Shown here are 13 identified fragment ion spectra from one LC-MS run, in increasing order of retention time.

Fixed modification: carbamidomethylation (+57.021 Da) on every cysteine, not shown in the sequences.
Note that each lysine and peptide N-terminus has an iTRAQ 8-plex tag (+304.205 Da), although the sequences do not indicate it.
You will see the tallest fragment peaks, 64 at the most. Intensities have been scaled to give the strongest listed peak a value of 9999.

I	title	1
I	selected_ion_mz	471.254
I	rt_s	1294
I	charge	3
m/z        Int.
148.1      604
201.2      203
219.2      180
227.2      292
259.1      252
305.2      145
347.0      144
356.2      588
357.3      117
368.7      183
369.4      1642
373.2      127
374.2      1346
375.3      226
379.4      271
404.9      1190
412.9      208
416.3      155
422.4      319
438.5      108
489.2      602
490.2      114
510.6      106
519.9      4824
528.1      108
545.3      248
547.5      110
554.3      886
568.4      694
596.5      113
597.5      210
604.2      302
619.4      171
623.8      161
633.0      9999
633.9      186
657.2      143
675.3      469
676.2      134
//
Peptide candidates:
  KADDPEE, 0.99
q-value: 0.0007
Neutral mass: 1410.740 Da
Order taken from the database: none
Matched peaks: 148.1: y(1) | 259.1: y(2)-18 | 356.2: y(3)-18 | 357.3: y(3)-18 13C | 369.4: b(1)^2 | 374.2: y(3) | 375.3: y(3) 13C | 404.9: b(2)^2 | 489.2: y(4) | 490.2: y(4) 13C | 519.9: b(4)^2 | 568.4: b(5)^2 | 604.2: y(5) | 633.0: b(6)^2 | 675.3: y(6) | 676.2: y(6) 13C

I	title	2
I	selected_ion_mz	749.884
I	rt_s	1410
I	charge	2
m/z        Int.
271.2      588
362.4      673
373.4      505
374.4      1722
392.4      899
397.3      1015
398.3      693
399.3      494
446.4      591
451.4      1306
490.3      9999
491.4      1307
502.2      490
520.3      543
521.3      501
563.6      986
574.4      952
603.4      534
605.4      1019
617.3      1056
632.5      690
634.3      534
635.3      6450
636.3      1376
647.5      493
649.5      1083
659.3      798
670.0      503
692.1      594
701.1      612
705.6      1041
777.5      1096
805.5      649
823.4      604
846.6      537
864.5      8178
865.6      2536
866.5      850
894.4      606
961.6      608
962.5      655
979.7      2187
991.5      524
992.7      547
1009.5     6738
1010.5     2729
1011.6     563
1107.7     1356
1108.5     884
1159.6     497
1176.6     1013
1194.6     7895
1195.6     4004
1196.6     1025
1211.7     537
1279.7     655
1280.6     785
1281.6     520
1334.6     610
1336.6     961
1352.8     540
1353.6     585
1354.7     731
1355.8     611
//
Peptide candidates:
  SQDSTADTTLR, 0.99
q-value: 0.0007
Neutral mass: 1497.753 Da
Order taken from the database: L10-R11
Matched peaks: 271.2: y(2)-17 | 392.4: b(1) | 490.3: y(4) | 491.4: y(4) 13C | 520.3: b(2) | 605.4: y(5) | 617.3: b(3)-18 | 635.3: b(3) | 636.3: b(3) 13C | 705.6: b(4)-17 | 777.5: y(7) | 805.5: b(5)-18 | 823.4: b(5) | 846.6: y(8)-18 | 864.5: y(8) | 865.6: y(8) 13C | 894.4: b(6) | 961.6: y(9)-18 | 962.5: y(9)-17 | 979.7: y(9) | 991.5: b(7)-18 | 1009.5: b(7) | 1010.5: b(7) 13C | 1107.7: y(10) | 1108.5: y(10) 13C | 1194.6: b(9)-17 | 1195.6: b(9)-17 13C | 1211.7: b(9)

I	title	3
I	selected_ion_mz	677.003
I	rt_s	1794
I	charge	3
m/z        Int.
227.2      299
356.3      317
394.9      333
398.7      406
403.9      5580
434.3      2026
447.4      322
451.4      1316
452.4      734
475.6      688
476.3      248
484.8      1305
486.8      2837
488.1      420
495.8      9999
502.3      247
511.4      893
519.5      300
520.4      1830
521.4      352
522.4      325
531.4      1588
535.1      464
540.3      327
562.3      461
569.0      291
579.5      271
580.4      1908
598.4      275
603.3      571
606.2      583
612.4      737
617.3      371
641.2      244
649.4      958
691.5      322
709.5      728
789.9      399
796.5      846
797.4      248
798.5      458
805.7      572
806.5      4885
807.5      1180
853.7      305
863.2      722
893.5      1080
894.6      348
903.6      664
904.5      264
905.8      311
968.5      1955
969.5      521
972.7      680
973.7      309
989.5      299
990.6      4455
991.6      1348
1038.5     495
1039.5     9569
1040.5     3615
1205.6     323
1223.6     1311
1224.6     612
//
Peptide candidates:
  ESGAM[+15.9949]GDAPSPEEK, 0.99
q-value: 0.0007
Neutral mass: 2027.987 Da
Order taken from the database: S2-A4, G6-D7
Matched peaks: 403.9: y(4)^2 | 434.3: b(1) | 447.4: y(5)^2 | 451.4: y(1) | 484.8: b(7)^2 | 495.8: y(6)^2 | 511.4: b(8)-18^2 | 520.4: b(8)^2 | 531.4: y(7)^2 | 580.4: y(2) | 612.4: b(10)^2 | 617.3: y(9)^2 | 649.4: b(4) | 691.5: y(3)-18 | 709.5: y(3) | 796.5: b(5) | 797.4: b(5) 13C | 798.5: y(13)^2 | 806.5: y(4) | 807.5: y(4) 13C | 893.5: y(5) | 894.6: y(5) 13C | 968.5: b(7) | 969.5: b(7) 13C | 972.7: y(6)-18 | 990.6: y(6) | 991.6: y(6) 13C | 1039.5: b(8) | 1040.5: b(8) 13C | 1205.6: b(10)-18 | 1223.6: b(10) | 1224.6: b(10) 13C

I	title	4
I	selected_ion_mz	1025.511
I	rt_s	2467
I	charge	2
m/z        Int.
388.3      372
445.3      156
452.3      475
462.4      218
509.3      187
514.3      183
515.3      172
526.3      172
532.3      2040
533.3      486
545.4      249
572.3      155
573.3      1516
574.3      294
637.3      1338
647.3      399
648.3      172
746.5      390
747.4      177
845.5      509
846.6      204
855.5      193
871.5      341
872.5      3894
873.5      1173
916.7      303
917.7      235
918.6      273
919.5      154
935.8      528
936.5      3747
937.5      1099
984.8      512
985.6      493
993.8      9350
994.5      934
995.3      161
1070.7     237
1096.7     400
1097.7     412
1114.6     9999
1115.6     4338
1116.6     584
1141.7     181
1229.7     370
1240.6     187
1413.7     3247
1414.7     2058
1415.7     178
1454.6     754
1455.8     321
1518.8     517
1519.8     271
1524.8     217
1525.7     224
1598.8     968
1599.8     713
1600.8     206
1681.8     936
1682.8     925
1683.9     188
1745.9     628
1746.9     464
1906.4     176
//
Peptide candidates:
  M[+15.9949]GQPSDPTAVVDQQTR, 0.99
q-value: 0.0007
Neutral mass: 2049.007 Da
Order taken from the database: P4-S5, P7-T8, Q13-R16
Matched peaks: 452.3: b(1) | 509.3: b(2) | 514.3: y(4)-18 | 532.3: y(4) | 533.3: y(4) 13C | 637.3: b(3) | 647.3: y(5) | 648.3: y(5) 13C | 746.5: y(6) | 747.4: y(6) 13C | 845.5: y(7) | 846.6: y(7) 13C | 916.7: y(8) | 918.6: b(6)-18 | 936.5: b(6) | 937.5: b(6) 13C | 1096.7: y(10)-18 | 1097.7: y(10)-17 | 1114.6: y(10) | 1115.6: y(10) 13C | 1229.7: y(11) | 1413.7: y(13) | 1414.7: y(13) 13C | 1518.8: b(12) | 1519.8: b(12) 13C | 1524.8: y(14)-17 | 1525.7: y(14)-17 13C | 1598.8: y(15) | 1599.8: y(15) 13C

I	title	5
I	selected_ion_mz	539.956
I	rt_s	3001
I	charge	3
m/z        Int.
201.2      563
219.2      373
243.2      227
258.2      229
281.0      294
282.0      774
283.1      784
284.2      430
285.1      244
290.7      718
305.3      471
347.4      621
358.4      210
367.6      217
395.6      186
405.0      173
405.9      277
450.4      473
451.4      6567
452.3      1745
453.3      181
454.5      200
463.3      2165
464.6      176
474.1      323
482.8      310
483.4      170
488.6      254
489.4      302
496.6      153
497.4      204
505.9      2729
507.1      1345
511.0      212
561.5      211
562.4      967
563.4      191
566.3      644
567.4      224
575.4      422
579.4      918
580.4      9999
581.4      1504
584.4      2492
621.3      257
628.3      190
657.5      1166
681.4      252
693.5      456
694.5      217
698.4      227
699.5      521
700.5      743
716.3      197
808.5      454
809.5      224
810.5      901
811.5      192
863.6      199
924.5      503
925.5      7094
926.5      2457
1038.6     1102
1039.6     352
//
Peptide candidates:
  FNDEDIEK, 0.99
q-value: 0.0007
Neutral mass: 1616.846 Da
Order taken from the database: F1-N2
Matched peaks: 290.7: y(2)^2 | 347.4: y(3)^2 | 405.9: b(4)^2 | 451.4: y(1) | 463.3: b(5)^2 | 562.4: y(2)-18 | 563.4: y(2)-18 13C | 566.3: b(2) | 567.4: b(2) 13C | 580.4: y(2) | 581.4: y(2) 13C | 681.4: b(3) | 693.5: y(3) | 694.5: y(3) 13C | 808.5: y(4) | 809.5: y(4) 13C | 810.5: b(4) | 811.5: b(4) 13C | 925.5: b(5) | 926.5: b(5) 13C | 1038.6: b(6) | 1039.6: b(6) 13C

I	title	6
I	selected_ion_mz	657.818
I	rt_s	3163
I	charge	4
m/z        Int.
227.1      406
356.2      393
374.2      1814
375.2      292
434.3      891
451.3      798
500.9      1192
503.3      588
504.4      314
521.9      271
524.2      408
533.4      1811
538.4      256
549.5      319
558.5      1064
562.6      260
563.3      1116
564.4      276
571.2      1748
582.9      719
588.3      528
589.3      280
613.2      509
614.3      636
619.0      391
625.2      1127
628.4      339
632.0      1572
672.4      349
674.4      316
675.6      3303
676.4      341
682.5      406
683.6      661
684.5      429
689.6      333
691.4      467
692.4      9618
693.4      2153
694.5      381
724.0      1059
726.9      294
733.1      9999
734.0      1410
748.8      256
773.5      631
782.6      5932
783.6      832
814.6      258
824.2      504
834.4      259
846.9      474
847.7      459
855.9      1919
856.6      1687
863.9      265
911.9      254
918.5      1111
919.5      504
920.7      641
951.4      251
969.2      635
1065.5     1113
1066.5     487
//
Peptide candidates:
  EEEPEM[+15.9949]VDSFDTERYK, 0.99
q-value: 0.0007
Neutral mass: 2627.243 Da
Order taken from the database: P4-E5, S9-F10, T12-Y15
Matched peaks: 434.3: b(1) | 451.3: y(1) | 500.9: y(5)^2 | 533.4: b(6)^2 | 558.5: y(6)^2 | 563.3: b(2) | 564.4: b(2) 13C | 571.2: y(11)^3 | 674.4: b(3)-18 | 675.6: y(8)^2 | 692.4: b(3) | 693.4: b(3) 13C | 724.0: y(9)-18^2 | 733.1: y(9)^2 | 782.6: y(10)^2 | 855.9: y(11)^2 | 918.5: b(5) | 919.5: b(5) 13C | 969.2: y(13)^2 | 1065.5: b(6) | 1066.5: b(6) 13C

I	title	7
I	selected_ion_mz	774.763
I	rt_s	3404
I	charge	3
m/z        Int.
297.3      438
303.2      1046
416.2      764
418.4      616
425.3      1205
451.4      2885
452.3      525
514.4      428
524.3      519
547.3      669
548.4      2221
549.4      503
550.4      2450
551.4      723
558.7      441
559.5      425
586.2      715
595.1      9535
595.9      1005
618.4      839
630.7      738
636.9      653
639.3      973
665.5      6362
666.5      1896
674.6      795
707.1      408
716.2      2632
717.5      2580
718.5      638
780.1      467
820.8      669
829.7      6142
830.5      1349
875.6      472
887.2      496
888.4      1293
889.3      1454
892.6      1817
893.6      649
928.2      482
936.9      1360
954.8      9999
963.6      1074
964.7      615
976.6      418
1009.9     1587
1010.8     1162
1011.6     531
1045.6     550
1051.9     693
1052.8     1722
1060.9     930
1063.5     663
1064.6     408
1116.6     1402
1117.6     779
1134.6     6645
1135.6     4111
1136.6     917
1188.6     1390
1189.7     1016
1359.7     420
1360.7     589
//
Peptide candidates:
  IEAVGDSSAPQAQVDVK, 0.99
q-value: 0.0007
Neutral mass: 2321.267 Da
Order taken from the database: V4-S7, P10-Q11
Matched peaks: 418.4: b(1) | 451.4: y(1) | 452.3: y(1) 13C | 547.3: b(2) | 550.4: y(2) | 551.4: y(2) 13C | 595.1: y(8)^2 | 618.4: b(3) | 630.7: y(9)^2 | 665.5: y(3) | 666.5: y(3) 13C | 707.1: b(12)-18^2 | 716.2: b(12)^2 | 717.5: b(4) or y(11)^2 | 780.1: b(13)^2 | 829.7: b(14)^2 | 875.6: y(5)-17 | 887.2: b(15)^2 | 888.4: y(15)^2 | 892.6: y(5) | 893.6: y(5) 13C | 936.9: b(16)^2 | 963.6: y(6) | 964.7: y(6) 13C | 976.6: b(7) | 1045.6: b(8)-18 | 1063.5: b(8) | 1064.6: b(8) 13C | 1116.6: b(9)-18 | 1117.6: b(9)-18 13C | 1134.6: b(9) | 1135.6: b(9) 13C | 1188.6: y(8) | 1189.7: y(8) 13C | 1359.7: b(11)

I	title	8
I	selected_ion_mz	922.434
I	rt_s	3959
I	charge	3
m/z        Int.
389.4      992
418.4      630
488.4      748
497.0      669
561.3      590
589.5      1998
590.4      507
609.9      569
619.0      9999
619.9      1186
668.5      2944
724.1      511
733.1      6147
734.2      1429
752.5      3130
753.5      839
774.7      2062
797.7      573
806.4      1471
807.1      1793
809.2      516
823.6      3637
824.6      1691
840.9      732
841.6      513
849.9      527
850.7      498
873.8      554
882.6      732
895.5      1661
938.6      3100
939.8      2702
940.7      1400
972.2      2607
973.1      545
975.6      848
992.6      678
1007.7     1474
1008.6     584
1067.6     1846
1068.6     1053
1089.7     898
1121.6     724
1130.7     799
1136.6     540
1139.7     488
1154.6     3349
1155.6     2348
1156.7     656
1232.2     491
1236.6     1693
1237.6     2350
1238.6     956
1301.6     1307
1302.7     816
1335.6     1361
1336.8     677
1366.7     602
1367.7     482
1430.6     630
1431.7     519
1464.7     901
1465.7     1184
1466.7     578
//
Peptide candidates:
  IRCEEEDVEM[+15.9949]SEDAYTVLTR, 0.99
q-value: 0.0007
Neutral mass: 2764.280 Da
Order taken from the database: R2-E5, L18-R20
Matched peaks: 389.4: y(3) | 418.4: b(1) | 488.4: y(4) | 497.0: b(5)^2 | 561.3: b(6)^2 | 589.5: y(5) | 590.4: y(5) 13C | 619.0: b(7)^2 | 668.5: b(8)^2 | 733.1: b(9)^2 | 752.5: y(6) | 753.5: y(6) 13C | 806.4: b(10)^2 | 823.6: y(7) | 824.6: y(7) 13C | 840.9: b(11)-18^2 | 849.9: b(11)^2 | 938.6: y(8) | 972.2: b(13)^2 | 992.6: b(5) | 1007.7: b(14)^2 or y(17)-18^2 | 1067.6: y(9) | 1068.6: y(9) 13C | 1121.6: b(6) | 1130.7: b(16)-18^2 | 1136.6: y(10)-18 | 1139.7: b(16)^2 | 1154.6: y(10) | 1155.6: y(10) 13C | 1236.6: b(7) | 1301.6: y(11) | 1302.7: y(11) 13C | 1335.6: b(8) | 1336.8: b(8) 13C | 1430.6: y(12) | 1431.7: y(12) 13C | 1464.7: b(9)

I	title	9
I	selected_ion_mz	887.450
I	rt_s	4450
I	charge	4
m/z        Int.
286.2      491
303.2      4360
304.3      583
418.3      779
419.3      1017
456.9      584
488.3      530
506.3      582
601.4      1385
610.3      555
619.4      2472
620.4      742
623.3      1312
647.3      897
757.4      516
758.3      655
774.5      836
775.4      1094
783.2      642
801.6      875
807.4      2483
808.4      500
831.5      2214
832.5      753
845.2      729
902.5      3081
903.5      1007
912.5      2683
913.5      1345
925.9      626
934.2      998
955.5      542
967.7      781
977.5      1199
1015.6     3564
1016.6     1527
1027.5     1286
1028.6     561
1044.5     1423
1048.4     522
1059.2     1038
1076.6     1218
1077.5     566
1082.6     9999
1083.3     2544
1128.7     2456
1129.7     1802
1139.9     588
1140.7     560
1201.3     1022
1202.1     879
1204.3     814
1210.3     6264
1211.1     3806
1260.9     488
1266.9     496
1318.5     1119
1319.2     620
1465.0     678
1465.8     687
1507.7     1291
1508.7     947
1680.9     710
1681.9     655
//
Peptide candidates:
  NSLPDALLPNLLDRTPNEEIDHQNDDQR, 0.99
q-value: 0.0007
Neutral mass: 3545.771 Da
Order taken from the database: P4-D5, P9-D13, R14-E18, Q27-R28
Matched peaks: 286.2: y(2)-17 | 303.2: y(2) | 418.3: y(3) | 419.3: b(1) | 456.9: y(7)^2 | 488.3: b(2)-18 | 506.3: b(2) | 601.4: b(3)-18 | 619.4: b(3) | 620.4: b(3) 13C | 623.3: y(15)^3 | 647.3: y(5) | 757.4: y(6)-18 | 758.3: y(6)-17 | 775.4: y(6) | 807.4: y(20)^3 | 831.5: b(5) | 832.5: b(5) 13C | 902.5: b(6) | 903.5: b(6) 13C | 912.5: y(7) | 913.5: y(7) 13C | 934.2: y(15)^2 | 1015.6: b(7) | 1016.6: b(7) 13C | 1027.5: y(8) | 1028.6: y(8) 13C | 1082.6: b(26)^3 | 1128.7: b(8) | 1129.7: b(8) 13C | 1139.9: b(18)^2 | 1201.3: y(20)-18^2 | 1204.3: b(19)^2 | 1210.3: y(20)^2 | 1260.9: b(20)^2 | 1266.9: y(21)^2 | 1318.5: b(21)^2 | 1465.0: y(25)^2 | 1507.7: b(24)^2 | 1680.9: b(13) | 1681.9: b(13) 13C

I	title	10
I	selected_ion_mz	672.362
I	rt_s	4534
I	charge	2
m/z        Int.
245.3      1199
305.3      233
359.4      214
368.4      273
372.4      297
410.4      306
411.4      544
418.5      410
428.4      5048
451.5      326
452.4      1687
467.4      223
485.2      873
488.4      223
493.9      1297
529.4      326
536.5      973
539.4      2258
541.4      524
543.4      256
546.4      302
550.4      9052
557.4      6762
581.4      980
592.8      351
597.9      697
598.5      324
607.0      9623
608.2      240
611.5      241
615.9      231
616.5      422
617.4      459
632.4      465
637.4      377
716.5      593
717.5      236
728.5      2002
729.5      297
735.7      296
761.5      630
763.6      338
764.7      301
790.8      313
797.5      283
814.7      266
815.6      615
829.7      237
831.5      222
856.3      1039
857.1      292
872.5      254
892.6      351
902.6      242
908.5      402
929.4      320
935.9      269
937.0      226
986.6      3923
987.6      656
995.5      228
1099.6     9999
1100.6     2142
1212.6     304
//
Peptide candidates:
  M[+15.9949]EFSGGGLLL, 0.99
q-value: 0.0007
Neutral mass: 1342.709 Da
Order taken from the database: none
Matched peaks: 245.3: y(2) | 452.4: b(1) | 529.4: y(6) | 581.4: b(2) | 598.5: y(7)-18 | 616.5: y(7) | 728.5: b(3) | 729.5: b(3) 13C | 763.6: y(8) | 797.5: b(4)-18 | 815.6: b(4) | 872.5: b(5) | 892.6: y(9) | 929.4: b(6) | 986.6: b(7) | 987.6: b(7) 13C | 1099.6: b(8) | 1100.6: b(8) 13C

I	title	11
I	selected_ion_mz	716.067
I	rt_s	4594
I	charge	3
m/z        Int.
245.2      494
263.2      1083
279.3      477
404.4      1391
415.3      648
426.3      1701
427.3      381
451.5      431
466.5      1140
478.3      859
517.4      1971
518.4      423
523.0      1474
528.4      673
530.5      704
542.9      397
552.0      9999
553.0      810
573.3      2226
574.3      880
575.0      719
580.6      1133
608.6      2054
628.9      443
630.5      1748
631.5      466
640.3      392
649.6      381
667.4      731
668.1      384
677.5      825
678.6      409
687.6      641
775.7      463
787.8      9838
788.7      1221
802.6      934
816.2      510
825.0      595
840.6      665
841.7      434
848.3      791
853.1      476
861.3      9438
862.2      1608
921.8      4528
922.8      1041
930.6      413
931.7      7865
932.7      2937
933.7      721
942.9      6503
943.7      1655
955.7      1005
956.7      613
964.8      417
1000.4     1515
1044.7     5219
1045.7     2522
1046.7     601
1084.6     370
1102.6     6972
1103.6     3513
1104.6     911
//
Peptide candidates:
  VILGDELPKFYDE, 0.99
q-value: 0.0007
Neutral mass: 2145.179 Da
Order taken from the database: P8-K9
Matched peaks: 245.2: y(2)-18 | 263.2: y(2) | 404.4: b(1) | 426.3: y(3) | 427.3: y(3) 13C | 466.5: b(6)^2 | 517.4: b(2) | 518.4: b(2) 13C | 523.0: b(7)^2 | 542.9: y(6)-18^2 | 552.0: y(6)^2 | 573.3: y(4) | 574.3: y(4) 13C | 608.6: y(7)^2 | 630.5: b(3) | 631.5: b(3) 13C | 687.6: b(4) | 787.8: b(9)^2 | 802.6: b(5) | 861.3: b(10)^2 | 931.7: b(6) | 932.7: b(6) 13C | 942.9: b(11)^2 | 1000.4: b(12)^2 | 1044.7: b(7) | 1045.7: b(7) 13C | 1084.6: y(6)-18 | 1102.6: y(6) | 1103.6: y(6) 13C

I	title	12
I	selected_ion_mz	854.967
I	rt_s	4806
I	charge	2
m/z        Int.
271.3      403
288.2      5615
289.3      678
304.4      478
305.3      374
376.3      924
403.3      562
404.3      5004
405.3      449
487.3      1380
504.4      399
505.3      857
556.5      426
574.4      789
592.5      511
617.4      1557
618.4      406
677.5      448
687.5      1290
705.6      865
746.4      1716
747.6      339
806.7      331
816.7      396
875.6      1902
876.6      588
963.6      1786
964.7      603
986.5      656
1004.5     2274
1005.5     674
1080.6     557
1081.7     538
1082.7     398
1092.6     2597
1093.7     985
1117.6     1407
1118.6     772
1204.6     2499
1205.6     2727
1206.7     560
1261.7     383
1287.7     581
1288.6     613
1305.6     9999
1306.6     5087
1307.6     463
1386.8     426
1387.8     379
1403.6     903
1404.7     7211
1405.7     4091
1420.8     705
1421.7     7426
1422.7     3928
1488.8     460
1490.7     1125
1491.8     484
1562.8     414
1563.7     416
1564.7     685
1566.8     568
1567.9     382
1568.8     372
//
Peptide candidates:
  VTSLEEELTDLR, 0.99
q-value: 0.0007
Neutral mass: 1707.919 Da
Order taken from the database: L11-R12
Matched peaks: 271.3: y(2)-17 | 288.2: y(2) | 376.3: a(1) | 403.3: y(3) | 404.3: b(1) | 405.3: b(1) 13C | 487.3: y(4)-17 or b(2)-18 | 504.4: y(4) | 505.3: b(2) | 574.4: b(3)-18 | 592.5: b(3) | 617.4: y(5) | 618.4: y(5) 13C | 677.5: a(4) | 687.5: b(4)-18 | 705.6: b(4) | 746.4: y(6) | 747.6: y(6) 13C | 875.6: y(7) | 876.6: y(7) 13C | 963.6: b(6) | 964.7: b(6) 13C | 986.5: y(8)-18 | 1004.5: y(8) | 1005.5: y(8) 13C | 1092.6: b(7) | 1093.7: b(7) 13C | 1117.6: y(9) | 1118.6: y(9) 13C | 1204.6: y(10) | 1205.6: b(8) | 1206.7: b(8) 13C | 1287.7: y(11)-18 | 1305.6: y(11) | 1306.6: y(11) 13C | 1403.6: b(10)-18 | 1421.7: b(10) | 1422.7: b(10) 13C

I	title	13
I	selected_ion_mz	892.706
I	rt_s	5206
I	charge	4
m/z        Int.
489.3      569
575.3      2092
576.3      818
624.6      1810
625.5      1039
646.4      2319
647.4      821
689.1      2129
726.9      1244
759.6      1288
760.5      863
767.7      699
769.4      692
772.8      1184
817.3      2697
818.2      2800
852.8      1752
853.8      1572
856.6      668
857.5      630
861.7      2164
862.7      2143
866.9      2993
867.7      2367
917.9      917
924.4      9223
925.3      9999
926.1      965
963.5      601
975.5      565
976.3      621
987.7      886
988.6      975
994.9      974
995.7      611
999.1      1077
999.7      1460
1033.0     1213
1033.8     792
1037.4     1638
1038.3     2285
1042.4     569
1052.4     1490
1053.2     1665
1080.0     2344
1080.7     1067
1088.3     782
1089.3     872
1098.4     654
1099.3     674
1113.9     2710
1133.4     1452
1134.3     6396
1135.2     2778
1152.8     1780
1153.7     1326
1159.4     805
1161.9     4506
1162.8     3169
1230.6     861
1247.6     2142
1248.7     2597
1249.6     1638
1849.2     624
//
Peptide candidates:
  GLEILAERAEM[+15.9949]VVDPETM[+15.9949]PYLDIANQTGR, 0.90
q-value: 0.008
Neutral mass: 3566.795 Da
Order taken from the database: G1-M11, V13-D14, P15-E16, T17-M18, P19-Y20, L21-D22, N25-R29
Matched peaks: 575.3: y(5) | 576.3: y(5) 13C | 624.6: y(11)^2 | 646.4: y(6) | 647.4: y(6) 13C | 759.6: y(7) | 767.7: b(11)^2 | 817.3: b(12)^2 | 861.7: y(15)^2 | 924.4: b(14)^2 | 963.5: b(15)-18^2 | 987.7: y(9) | 1037.4: b(16)^2 | 1230.6: y(11)-17 | 1247.6: y(11)

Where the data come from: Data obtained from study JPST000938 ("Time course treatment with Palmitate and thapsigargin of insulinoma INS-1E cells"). Taxon: Rattus rattus. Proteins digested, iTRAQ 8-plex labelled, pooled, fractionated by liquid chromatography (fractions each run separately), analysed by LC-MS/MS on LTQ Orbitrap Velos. Sample conditions: material: INS-1E insulinoma cells; strain: INS-1E. The protease here was trypsin. The spectra come from LTQ Orbitrap Velos, and fragmentation was by CID. MS2 resolution: low (0.5 m/z tolerance).